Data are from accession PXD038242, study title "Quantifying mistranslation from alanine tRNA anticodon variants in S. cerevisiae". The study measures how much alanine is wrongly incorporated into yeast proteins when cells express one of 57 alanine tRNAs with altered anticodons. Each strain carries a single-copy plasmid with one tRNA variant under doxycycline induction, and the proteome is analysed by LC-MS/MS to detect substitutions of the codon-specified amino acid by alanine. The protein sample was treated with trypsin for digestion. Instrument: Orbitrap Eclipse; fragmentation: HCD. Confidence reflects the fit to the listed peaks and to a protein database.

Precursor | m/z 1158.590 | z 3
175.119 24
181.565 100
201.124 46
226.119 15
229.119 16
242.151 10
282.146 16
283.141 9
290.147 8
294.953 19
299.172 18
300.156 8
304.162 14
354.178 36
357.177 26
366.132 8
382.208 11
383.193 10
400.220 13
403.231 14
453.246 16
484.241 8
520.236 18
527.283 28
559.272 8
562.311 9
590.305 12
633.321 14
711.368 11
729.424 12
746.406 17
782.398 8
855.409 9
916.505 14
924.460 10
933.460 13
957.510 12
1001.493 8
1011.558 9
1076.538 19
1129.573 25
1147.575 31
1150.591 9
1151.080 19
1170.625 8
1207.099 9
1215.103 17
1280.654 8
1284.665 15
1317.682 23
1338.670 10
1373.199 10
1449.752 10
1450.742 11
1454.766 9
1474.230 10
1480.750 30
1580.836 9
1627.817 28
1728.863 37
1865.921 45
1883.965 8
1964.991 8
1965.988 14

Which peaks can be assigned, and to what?
y1	175.119
y2	304.162
y4	520.236
y5	633.321
y6	746.406
y8	916.505
y9	1076.538
y10	1147.575
y11	1317.682
y12	1480.750
y13	1627.817
y14	1728.863
y15	1865.921
y15²⁺	933.460
y16	1964.991
y23²⁺	1373.199
y25²⁺	1474.230
b2	229.119
b3	357.177
b4	527.283
y10-H2O	1129.573
y15-H2O²⁺	924.460
y19-H2O²⁺	1150.591
y19-NH3²⁺	1151.080
y20-NH3²⁺	1215.103
b6-H2O	711.368
b7-H2O	782.398
a2	201.124
internal-QP	226.119
internal-IQ	242.151
internal-QK[+42.0106]	299.172
internal-ADL	300.156
internal-QPQ	354.178
internal-QK[+42.0106]T-H2O	382.208
internal-QK[+42.0106]T	400.220
internal-PQQV	453.246
internal-PQQVH	590.305
y16 M+1	1965.988

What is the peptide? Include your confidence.
- DIQK[+42.0106]TTADLQPQQVHTFYK[+42.0106]AC[+57.0215]GIIISEER	probable, 90%

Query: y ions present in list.
y1, y2, y4, y5, y6, y8, y9, y10, y11, y12, y13, y14, y15, y16, y23 and y25.

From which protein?
Exportin-1 (CRM1, P30822), residues 628 to 656.

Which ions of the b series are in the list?
b2, b3 and b4.

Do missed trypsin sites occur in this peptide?
No missed sites.